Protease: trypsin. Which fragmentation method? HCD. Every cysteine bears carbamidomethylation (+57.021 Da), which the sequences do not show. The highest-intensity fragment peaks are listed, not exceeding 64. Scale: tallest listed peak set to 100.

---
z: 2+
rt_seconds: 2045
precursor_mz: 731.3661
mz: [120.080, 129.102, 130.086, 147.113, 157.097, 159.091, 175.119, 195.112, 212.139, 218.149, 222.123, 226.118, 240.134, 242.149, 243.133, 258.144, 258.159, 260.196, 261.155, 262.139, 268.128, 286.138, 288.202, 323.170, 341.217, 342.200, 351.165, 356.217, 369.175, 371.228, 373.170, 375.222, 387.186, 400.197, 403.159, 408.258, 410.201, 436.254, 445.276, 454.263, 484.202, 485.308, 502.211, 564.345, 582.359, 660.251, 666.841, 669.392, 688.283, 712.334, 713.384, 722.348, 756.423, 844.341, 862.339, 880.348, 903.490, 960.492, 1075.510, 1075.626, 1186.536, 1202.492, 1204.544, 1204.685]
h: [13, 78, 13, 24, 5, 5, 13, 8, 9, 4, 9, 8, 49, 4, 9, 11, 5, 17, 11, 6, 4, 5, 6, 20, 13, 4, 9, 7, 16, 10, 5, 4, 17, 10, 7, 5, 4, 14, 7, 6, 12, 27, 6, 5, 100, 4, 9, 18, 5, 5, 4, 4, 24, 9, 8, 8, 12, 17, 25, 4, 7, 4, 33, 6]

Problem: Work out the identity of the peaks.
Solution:
120.080: imm F
129.102: y1-H2O
130.086: y1-NH3
147.113: y1
195.112: int PP
226.118: int PQ
240.134: b2-H2O
242.149: int QI
258.144: b2
260.196: y2
323.170: int PPQ
369.175: b3-H2O
371.228: y3-NH3
373.170: int KEN(+0.98)
387.186: b3
410.201: int SPPQ
436.254: int PPQI
484.202: b4-H2O
485.308: y4
502.211: b4
582.359: y5
666.841: y12^2+
669.392: y6
756.423: y7
903.490: y8

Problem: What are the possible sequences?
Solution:
  EKEN(+0.98)GFSSPPQIK (confidence 99%)